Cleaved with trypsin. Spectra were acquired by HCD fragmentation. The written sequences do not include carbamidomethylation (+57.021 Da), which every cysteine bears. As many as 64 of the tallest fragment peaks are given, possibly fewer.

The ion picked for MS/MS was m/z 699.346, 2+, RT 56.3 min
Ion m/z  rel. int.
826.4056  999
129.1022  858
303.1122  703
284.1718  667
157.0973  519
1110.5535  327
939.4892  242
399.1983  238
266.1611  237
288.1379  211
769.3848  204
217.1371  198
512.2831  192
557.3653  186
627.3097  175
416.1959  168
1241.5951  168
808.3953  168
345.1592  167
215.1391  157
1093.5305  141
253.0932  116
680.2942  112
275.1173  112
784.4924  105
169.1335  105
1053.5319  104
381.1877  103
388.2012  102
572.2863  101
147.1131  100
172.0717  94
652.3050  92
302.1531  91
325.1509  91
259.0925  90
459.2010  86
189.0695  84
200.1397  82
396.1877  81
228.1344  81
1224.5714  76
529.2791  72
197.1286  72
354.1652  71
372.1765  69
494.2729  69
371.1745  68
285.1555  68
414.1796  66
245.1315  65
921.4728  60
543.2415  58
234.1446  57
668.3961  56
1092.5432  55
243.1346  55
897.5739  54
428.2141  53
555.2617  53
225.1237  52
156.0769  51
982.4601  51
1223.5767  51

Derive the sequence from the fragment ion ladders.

Converting the precursor at m/z 699.346 (2+) to neutral mass gives 1396.677 Da.

Starting from water plus a proton (19.018), the y series reads from the C-terminus:
y1 147.1131: +128.0953 = K
y2 284.1718: +137.0587 = H
y3 399.1983: +115.0265 = D
y4 512.2831: +113.0848 = L/I
y5 627.3097: +115.0266 = D
y7 769.3848: +142.0751 = tentatively A + A
y8 826.4056: +57.0208 = G
y9 939.4892: +113.0836 = L/I
y10 1053.5319: +114.0427 = N
y11 1110.5535: +57.0216 = G
y12 1241.5951: +131.0416 = M
From the last y ion up to MH+: 156.09 = tentatively R, or G + V, order unknown

The b-ion series, read from the N-terminus, with a start of 1.007 (one proton):
b(n) 157.0973: +156.0900 = tentatively R, or G + V, order unknown
b(n) 288.1379: +131.0406 = M
b(n) 345.1592: +57.0213 = G
b(n) 459.2010: +114.0418 = N
b(n) 572.2863: +113.0853 = L/I

Partial sequence: (156.0900 Da)MGNLG(142.0751 Da)DLDHK. Any L could be I.

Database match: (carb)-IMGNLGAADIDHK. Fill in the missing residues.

(carb)-I accounts for the 156.0900 gap (calc. 156.090).
AA accounts for the 142.0751 gap (calc. 142.074).
Whole peptide: calculated 1396.677 Da, measured 1396.677.

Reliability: near certain
Fragment annotation: y1+ 147.11; y2+ 284.17; y3+ 399.20; y4+ 512.28; y5+ 627.31; y7+ 769.38; y8+ 826.41; y9+ 939.49; y10+ 1053.53; y11+ 1110.55; y12+ 1241.60; b1+ 157.10; b2+ 288.14; b3+ 345.16; b4+ 459.20; b5+ 572.29; y2-H2O+ 266.16; y3-H2O+ 381.19; y4-H2O+ 494.27; y8-H2O+ 808.40; y9-H2O+ 921.47; y11-H2O+ 1092.54; y11-NH3+ 1093.53; y12-H2O+ 1223.58; y12-NH3+ 1224.57; b5-NH3+ 555.26; b10-NH3+ 982.46; a1+ 129.10; internal GN 172.07; internal MG 189.07; internal NL-CO 200.14; internal NL 228.13; internal DH 253.09; internal GNL 285.16; internal MGN 303.11; internal MGNL 416.20